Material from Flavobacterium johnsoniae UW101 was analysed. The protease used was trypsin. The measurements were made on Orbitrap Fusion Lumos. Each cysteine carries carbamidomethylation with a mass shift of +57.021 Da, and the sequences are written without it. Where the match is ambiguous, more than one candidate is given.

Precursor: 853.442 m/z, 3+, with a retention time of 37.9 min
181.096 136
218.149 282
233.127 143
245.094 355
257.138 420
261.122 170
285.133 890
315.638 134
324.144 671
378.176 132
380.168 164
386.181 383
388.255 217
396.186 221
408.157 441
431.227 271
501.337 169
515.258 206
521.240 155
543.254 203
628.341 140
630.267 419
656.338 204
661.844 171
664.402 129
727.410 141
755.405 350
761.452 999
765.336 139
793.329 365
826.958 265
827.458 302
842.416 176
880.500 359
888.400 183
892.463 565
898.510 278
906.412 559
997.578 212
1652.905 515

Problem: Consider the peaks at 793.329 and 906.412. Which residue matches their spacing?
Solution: Difference 113.083, in line with leucine or isoleucine (L/I) (residue mass 113.084).

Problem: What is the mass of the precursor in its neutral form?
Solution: In daltons, 2557.304, from (m/z − 1.00728) × 3.

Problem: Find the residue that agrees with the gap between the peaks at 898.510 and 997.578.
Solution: Observed difference: 99.068. Matching residue: valine (V). Residue mass: 99.068.

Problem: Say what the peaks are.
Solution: 218.149 y2 +AK, 388.255 y4 +GI, 501.337 y5 +L, 664.402 y6 +Y, 761.452 y7 +P, 898.510 y8 +H, 997.578 y9 +V, 1652.905 y15, 826.958 y15^2+, 285.133 b2 +HF, 386.181 b3 +T, 630.267 b5 +PM[+15.9949], 315.638 b5^2+, 793.329 b6 +Y, 906.412 b7 +I, 842.416 b7-CH4SO, 888.400 b7-H2O, 257.138 a2, 765.336 a6, 233.127 internal PY-CO, 245.094 internal PM[+15.9949], 261.122 internal PY, 396.186 internal PPSN, 408.157 internal PM[+15.9949]Y, 431.227 internal PYLG, 521.240 internal PM[+15.9949]YI, 543.254 internal PPSNF, 656.338 internal PPSNFL, 827.458 y15^2+ isotope

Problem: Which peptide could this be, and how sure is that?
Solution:
* HFTPM[+15.9949]YIPPSNFLVHPYLGIAK (0.99)

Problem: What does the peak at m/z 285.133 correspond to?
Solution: The identity of the m/z 285.133 peak is b2: the first 2 residues (HF), charge 1+.

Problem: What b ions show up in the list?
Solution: b2, b3, b5, b6 and b7.

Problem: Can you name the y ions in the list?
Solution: y2, y4, y5, y6, y7, y8, y9 and y15.